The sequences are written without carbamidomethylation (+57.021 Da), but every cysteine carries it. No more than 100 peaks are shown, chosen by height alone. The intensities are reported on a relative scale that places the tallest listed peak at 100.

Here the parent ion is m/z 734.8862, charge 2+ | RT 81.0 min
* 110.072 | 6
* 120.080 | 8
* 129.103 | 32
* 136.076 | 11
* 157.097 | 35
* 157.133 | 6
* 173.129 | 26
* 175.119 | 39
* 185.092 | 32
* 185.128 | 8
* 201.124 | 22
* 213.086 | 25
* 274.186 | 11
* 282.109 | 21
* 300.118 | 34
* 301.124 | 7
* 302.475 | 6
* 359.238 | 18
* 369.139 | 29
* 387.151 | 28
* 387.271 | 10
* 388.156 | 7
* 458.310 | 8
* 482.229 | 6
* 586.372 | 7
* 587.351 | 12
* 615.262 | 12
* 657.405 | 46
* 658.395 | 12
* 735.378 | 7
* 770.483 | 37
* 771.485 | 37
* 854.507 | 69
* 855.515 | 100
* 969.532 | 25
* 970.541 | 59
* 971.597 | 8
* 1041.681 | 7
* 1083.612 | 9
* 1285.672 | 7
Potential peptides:
1. SPDSIDPAVLDALR (confidence 0.99)
Modifications: none; Mass error: +0.6 ppm; Bond coverage: 8 of 13; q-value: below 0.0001; Observed mass: 1467.758 Da; Residues whose order the peaks leave open: S1-P2, P7-V9, L10-D11, A12-L13
Peaks accounted for:
| m/z | ion |
|---|---|
| 175.12 | y_1 +R |
| 359.24 | y_3 +AL |
| 587.35 | y_5 +LD |
| 854.51 | y_8 +PAV |
| 969.53 | y_9 +D |
| 185.09 | b_2 +SP |
| 300.12 | b_3 +D |
| 387.15 | b_4 +S |
| 615.26 | b_6 +ID |
| 282.11 | b_3-18 |
| 369.14 | b_4-18 |
| 482.23 | b_5-18 |
| 157.10 | a_2 |
| 157.13 | int. AL-28 |
| 173.13 | int. SI-28 |
| 185.13 | int. AL |
| 201.12 | int. SI |
| 213.09 | int. PD |
| 301.12 | b_3 isotope |
| 388.16 | b_4 isotope |

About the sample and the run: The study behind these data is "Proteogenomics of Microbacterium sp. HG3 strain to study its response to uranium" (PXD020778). Derived from Microbacterium sp. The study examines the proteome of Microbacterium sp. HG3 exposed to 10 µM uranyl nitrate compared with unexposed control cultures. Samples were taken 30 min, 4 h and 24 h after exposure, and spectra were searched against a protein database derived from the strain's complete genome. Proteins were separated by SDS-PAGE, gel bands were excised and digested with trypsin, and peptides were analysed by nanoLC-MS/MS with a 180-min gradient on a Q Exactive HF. The sample: strain: HG3. The peptides result from digestion with trypsin. Instrument | Q Exactive HF.